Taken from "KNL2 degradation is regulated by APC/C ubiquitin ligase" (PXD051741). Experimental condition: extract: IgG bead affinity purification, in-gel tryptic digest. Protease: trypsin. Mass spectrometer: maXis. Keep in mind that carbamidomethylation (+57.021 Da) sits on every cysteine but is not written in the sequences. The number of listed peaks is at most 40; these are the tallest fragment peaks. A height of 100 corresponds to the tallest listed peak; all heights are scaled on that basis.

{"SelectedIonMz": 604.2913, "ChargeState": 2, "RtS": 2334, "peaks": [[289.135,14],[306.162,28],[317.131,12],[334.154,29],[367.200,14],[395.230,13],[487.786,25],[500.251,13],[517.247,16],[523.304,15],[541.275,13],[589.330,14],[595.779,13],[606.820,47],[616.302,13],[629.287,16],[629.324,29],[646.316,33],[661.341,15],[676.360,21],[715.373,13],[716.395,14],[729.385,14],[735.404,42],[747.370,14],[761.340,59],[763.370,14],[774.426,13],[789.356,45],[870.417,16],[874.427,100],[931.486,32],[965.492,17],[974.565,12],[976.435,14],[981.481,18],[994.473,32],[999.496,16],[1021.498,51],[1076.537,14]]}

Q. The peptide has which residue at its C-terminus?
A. K, lysine.

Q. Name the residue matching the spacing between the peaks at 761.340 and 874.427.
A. A gap of 113.087 fits leucine or isoleucine (L/I), residue mass 113.084.

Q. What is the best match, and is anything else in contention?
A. WFIDQQNEK [0.99]

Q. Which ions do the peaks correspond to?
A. 646.316 -> y(5); 761.340 -> y(6); 874.427 -> y(7); 1021.498 -> y(8); 334.154 -> b(2); 500.251 -> y(4)-H2O; 629.287 -> y(5)-NH3; 306.162 -> a(2); 595.779 -> precursor-NH3++